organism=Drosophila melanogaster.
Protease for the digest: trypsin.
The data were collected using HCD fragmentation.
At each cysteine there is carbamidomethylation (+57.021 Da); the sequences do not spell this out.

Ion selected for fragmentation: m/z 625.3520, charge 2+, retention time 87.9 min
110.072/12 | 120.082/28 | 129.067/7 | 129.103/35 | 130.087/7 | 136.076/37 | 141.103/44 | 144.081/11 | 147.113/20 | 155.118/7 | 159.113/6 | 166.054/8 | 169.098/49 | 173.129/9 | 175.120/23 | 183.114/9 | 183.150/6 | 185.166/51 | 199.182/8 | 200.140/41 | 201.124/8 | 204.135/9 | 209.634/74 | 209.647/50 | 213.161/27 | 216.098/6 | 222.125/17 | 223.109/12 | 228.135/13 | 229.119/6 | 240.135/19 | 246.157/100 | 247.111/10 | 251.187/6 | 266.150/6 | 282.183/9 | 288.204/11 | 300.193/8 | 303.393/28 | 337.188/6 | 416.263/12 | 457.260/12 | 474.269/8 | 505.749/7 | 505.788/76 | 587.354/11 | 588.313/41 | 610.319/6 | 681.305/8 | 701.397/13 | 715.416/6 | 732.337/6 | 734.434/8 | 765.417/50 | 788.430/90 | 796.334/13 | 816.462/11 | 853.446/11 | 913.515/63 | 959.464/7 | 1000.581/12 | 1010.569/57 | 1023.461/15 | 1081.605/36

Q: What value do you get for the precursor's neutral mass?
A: Subtract 1.00728 from the m/z and multiply the result by 2: 1248.689 Da.

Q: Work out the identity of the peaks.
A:
- 175.120: y1
- 246.157: y2
- 474.269: y4
- 587.354: y5
- 715.416: y6
- 816.462: y7
- 913.515: y8
- 457.260: y8++
- 1010.569: y9
- 505.788: y9++
- 1081.605: y10
- 169.098: b2
- 240.135: b3
- 337.188: b4
- 222.125: b3-H2O
- 141.103: a2
- 266.150: int PAP

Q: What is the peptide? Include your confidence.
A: APAPPTQILDAR
Estimated confidence: 0.99
Other contenders: none found

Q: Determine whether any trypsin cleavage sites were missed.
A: None.